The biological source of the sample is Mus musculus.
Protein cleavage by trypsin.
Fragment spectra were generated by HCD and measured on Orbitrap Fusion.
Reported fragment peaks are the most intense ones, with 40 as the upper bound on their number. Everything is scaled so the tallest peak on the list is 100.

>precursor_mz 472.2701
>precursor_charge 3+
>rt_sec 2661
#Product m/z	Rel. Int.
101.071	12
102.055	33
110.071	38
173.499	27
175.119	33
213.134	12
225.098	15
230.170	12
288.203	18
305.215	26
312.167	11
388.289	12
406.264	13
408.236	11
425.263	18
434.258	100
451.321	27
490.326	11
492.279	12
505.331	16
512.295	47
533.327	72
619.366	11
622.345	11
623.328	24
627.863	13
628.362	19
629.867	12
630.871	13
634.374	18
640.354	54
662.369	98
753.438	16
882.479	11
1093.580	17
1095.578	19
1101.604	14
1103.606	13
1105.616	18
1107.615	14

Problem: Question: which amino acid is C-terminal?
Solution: It is arginine (R).

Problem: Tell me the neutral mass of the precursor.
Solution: 1413.788 Da = 3 × (m/z − 1.00728).

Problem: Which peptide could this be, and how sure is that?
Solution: [TMTpro]-EVEIQSHLR - 0.99

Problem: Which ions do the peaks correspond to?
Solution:
immonium Q	101.071
immonium E	102.055
immonium H	110.071
y1	175.119
y3^2	213.134
internal SH	225.098
y2	288.203
whole tag	305.215
y5-NH3^2	312.167
a1	406.264
y3-NH3	408.236
y3	425.263
b1	434.258
a2	505.331
y4	512.295
b2	533.327
y5-H2O	622.345
y5-NH3	623.328
a3	634.374
y5	640.354
b3	662.369
y6	753.438
y7	882.479

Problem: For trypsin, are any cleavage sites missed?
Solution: No missed sites.

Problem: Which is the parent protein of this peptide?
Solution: Aurora kinase A (Aurka, P97477), residues 172 to 180.

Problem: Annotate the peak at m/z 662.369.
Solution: At m/z 662.369 the ion is b3, which denotes the first 3 residues (EVE), charge 1+.

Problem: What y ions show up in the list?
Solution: y1, y2, y3, y4, y5, y6 and y7.